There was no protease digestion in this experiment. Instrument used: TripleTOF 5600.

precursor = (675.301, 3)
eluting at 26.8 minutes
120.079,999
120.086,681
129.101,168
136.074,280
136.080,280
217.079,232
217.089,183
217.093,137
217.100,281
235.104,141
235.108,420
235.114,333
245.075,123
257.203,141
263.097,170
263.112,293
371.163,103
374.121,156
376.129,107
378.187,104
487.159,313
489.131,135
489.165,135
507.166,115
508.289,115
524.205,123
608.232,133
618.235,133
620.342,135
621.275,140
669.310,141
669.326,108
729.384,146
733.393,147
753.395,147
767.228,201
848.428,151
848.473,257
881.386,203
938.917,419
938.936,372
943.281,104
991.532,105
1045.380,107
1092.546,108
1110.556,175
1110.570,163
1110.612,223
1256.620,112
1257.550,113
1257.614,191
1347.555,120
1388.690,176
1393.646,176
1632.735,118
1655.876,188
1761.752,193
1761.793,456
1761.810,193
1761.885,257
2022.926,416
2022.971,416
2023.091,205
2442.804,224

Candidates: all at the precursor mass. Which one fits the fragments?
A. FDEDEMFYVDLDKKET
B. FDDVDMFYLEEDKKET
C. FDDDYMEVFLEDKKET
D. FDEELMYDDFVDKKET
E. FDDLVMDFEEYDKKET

Candidate A, FDEDEMFYVDLDKKET.

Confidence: 0.99
Peaks accounted for: 733.39 y6, 848.43 y7, 1110.57 y9, 1257.61 y10, 1388.69 y11, 1632.74 y13, 1761.79 y14, 881.39 y14^2, 938.92 y15^2, 263.10 b2, 507.17 b4, 1092.55 y9-H2O, 489.17 b4-H2O, 235.11 a2, 120.08 Imm-F, 136.07 Imm-Y